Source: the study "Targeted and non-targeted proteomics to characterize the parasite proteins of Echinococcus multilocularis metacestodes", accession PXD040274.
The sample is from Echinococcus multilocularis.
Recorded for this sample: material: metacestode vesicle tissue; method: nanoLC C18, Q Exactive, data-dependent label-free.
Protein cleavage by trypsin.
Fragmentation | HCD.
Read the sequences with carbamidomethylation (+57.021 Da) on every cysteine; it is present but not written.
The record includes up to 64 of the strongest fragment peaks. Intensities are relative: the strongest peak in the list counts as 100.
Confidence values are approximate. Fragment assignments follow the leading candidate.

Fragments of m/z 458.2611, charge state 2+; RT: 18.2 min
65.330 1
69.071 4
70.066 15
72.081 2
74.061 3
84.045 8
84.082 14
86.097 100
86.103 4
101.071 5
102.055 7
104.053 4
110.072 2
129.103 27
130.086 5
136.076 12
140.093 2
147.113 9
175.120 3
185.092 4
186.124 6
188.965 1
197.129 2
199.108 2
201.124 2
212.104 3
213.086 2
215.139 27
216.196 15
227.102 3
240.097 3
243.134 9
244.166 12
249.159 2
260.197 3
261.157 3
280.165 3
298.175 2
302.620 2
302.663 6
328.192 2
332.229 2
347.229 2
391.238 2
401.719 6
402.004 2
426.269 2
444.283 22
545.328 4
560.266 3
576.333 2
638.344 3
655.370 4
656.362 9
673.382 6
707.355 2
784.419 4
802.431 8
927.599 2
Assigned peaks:
147.113 → y1
260.197 → y2
347.229 → y3
444.283 → y4
545.328 → y5
673.382 → y6
802.431 → y7
401.719 → y7^2+
243.134 → b2
129.103 → y1-H2O
130.086 → y1-NH3
426.269 → y4-H2O
656.362 → y6-NH3
328.192 → y6-H2O^2+
784.419 → y7-H2O
215.139 → a2
185.092 → PS internal
199.108 → TP internal
201.124 → SL internal
280.165 → PSL-H2O internal
298.175 → PSL internal
70.066 → imm. P
74.061 → imm. T
84.045 → imm. E-H2O
84.082 → imm. K-NH3
86.097 → imm. L/I
101.071 → imm. Q
102.055 → imm. E
Peptide: IEQTPSLK
Reliability: confident
Elemental formula: C40H70N10O14 | Theoretical neutral mass: 914.5073 Da | Error: +0.4 ppm | Bonds covered: 7 of 7 | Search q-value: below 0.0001